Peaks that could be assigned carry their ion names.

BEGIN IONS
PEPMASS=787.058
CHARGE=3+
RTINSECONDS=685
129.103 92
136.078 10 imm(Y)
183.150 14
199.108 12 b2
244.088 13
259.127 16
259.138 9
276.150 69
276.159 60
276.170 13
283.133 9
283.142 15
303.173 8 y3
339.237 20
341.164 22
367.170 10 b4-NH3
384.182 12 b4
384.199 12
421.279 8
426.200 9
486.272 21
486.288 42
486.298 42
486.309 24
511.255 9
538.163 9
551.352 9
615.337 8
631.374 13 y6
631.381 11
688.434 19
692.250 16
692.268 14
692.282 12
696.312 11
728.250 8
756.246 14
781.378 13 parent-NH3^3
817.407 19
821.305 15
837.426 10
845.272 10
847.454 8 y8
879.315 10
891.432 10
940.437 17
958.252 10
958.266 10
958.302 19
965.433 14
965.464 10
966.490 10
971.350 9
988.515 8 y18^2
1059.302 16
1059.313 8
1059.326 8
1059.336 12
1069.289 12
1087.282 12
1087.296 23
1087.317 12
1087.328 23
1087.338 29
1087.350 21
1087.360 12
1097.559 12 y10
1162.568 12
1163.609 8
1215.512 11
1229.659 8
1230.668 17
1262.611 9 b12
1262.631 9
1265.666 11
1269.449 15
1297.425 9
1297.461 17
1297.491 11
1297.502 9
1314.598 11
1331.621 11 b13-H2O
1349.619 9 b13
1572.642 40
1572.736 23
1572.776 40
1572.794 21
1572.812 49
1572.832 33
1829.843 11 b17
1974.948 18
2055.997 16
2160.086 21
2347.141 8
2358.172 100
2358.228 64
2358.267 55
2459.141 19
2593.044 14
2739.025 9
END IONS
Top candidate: TPGQGPDRPQEVSYTDTKVIGN
Confidence: fairly confident, 90%
PTMs: none | Cleavages seen: 8 of 21 | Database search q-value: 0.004 | Protein match: Glycogen synthase kinase-3 beta (GSK3B, P49841) | Residues: 43-64 | Order taken from the database: T1-P2, G3-Q4, G5-V12, T15-D16, K18-V19, I20-N22

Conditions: In terms of species, the sample is from Homo sapiens. The sample: run type: fraction series; strain: IHW09004; material: HLA-homozygous B lymphoblastoid cells; medium: RPMI with 15% fetal bovine serum and sodium pyruvate; extract: HLA-DQ-bound peptides (SPVL3 antibody affinity eluate); fraction: RP-HPLC fraction 18. Protease treatment was omitted before the peptides were measured. Instrument for these spectra: TripleTOF 5600.